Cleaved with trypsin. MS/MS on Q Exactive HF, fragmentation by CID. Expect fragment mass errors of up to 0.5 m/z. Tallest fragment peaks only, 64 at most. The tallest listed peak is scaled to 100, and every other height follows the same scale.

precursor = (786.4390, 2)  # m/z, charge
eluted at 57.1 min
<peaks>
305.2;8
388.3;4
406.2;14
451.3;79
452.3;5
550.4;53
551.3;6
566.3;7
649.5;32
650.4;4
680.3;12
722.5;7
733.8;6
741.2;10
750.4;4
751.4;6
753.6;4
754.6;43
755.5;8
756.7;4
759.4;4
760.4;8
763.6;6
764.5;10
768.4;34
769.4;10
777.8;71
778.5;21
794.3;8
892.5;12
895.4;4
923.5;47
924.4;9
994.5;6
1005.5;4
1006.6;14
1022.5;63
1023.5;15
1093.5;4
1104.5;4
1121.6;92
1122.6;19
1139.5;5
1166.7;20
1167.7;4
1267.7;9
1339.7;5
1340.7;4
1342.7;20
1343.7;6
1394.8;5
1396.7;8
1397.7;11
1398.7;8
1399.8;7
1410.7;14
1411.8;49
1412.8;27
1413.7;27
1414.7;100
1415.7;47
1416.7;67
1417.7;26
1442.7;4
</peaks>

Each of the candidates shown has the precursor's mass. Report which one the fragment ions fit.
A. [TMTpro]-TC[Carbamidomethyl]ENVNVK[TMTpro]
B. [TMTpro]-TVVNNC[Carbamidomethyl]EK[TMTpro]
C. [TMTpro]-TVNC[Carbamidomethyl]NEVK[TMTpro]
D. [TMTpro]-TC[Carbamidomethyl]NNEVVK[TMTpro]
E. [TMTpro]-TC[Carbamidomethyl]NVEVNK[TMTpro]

Answer: D, [TMTpro]-TC[Carbamidomethyl]NNEVVK[TMTpro].

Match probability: 0.99
Identified fragments: 406.2 is b1 | 451.3 is y1 | 452.3 is y1 isotope | 550.4 is y2 | 551.3 is y2 isotope | 566.3 is b2 | 649.5 is y3 | 650.4 is y3 isotope | 680.3 is b3 | 777.8 is p-H2O 2+ | 778.5 is y4 | 794.3 is b4 | 892.5 is y5 | 895.4 is a5 | 923.5 is b5 | 924.4 is b5 isotope | 994.5 is a6 | 1005.5 is b6-NH3 | 1006.6 is y6 | 1022.5 is b6 | 1023.5 is b6 isotope | 1093.5 is a7 | 1104.5 is b7-NH3 | 1121.6 is b7 | 1122.6 is b7 isotope | 1166.7 is y7 | 1167.7 is y7 isotope